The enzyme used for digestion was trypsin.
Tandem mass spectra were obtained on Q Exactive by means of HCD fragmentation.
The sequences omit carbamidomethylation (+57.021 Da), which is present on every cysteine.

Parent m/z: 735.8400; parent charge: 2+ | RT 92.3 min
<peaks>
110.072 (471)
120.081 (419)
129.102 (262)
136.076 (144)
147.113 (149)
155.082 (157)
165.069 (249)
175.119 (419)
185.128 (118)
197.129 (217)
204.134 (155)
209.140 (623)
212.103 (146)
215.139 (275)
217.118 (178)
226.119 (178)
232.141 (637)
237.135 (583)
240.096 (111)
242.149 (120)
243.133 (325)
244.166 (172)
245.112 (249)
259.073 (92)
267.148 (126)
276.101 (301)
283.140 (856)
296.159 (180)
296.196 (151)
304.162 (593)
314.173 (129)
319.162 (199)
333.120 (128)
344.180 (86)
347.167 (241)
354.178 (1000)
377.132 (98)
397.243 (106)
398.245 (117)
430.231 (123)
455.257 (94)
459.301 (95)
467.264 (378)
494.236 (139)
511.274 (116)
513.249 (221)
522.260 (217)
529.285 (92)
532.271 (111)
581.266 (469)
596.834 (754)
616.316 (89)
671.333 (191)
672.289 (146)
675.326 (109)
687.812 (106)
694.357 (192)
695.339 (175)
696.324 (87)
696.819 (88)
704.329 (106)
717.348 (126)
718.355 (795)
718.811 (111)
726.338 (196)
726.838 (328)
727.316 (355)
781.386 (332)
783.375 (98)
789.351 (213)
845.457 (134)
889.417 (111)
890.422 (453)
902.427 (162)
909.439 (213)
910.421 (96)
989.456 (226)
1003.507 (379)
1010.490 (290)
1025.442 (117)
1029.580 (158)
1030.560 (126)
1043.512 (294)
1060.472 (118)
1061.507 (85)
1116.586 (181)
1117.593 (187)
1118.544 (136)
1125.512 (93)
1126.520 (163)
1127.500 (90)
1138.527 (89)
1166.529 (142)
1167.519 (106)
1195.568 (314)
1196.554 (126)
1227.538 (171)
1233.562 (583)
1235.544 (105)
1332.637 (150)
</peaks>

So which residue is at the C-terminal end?
Arginine [R].

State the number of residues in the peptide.
It contains 13 residues.

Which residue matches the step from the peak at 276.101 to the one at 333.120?
A gap of 57.019 fits glycine (G), residue mass 57.021.

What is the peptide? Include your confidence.
* M(ox)QGQTQSISFDGR	0.99

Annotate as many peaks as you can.
y1 175.119, y2 232.141, y3 347.167, y4 494.236, y5 581.266, y6 694.357, y7 781.386, y8 909.439, y9 1010.490, y11 1195.568, b2 276.101, b3 333.120, b2-CH4SO 212.103, b2-NH3 259.073, b6-H2O 672.289, p-H2O²⁺ 726.838, p-NH3²⁺ 727.316, internal TQSI 430.231, Imm-F 120.081

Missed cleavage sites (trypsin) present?
Missed cleavages: none.